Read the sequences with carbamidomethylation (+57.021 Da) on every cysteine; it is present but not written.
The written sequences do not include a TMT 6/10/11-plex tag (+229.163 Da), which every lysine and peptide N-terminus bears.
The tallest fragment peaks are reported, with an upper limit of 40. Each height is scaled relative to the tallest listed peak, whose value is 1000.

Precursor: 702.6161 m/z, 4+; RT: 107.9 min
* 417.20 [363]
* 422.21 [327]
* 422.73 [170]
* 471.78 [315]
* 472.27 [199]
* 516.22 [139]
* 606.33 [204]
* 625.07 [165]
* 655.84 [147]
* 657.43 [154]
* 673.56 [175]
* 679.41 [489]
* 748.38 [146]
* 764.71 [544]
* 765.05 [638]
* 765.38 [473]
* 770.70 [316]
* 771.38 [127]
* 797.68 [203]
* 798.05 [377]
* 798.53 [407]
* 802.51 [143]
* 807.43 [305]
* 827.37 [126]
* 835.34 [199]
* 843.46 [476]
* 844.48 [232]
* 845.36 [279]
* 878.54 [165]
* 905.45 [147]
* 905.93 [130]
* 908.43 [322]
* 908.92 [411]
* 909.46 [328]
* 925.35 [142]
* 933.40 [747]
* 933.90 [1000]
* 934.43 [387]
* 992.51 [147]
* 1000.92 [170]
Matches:
1. VLSGAWVGFEHAGFQGQQYVLER: 99%
Theoretical neutral mass: 2806.4394 Da
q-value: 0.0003
From protein: Beta-crystallin A4 (CRYBA4, P11842)
Location: 63-85
Taxon: Bos taurus
Measured neutral mass: 2806.435 Da
Interpreted peaks: y3 at 417.20; y4 at 516.22; y5 at 679.41; y6 at 807.43; y8 at 992.51; y16^2+ at 933.90; y17^3+ at 655.84; y22^3+ at 827.37; b5 at 657.43; b6 at 843.46; b13^2+ at 771.38; b15^2+ at 908.92; b17^2+ at 1000.92

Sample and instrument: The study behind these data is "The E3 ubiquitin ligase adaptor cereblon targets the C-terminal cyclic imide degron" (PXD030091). The study covers Homo sapiens and Bos taurus. The sample: material: eye lens; extract: tryptic peptides, high-pH reversed-phase fraction; fraction: 4. Digested with trypsin. These are CID spectra acquired on Orbitrap Fusion Lumos. Fragment m/z values are accurate only to about 0.5.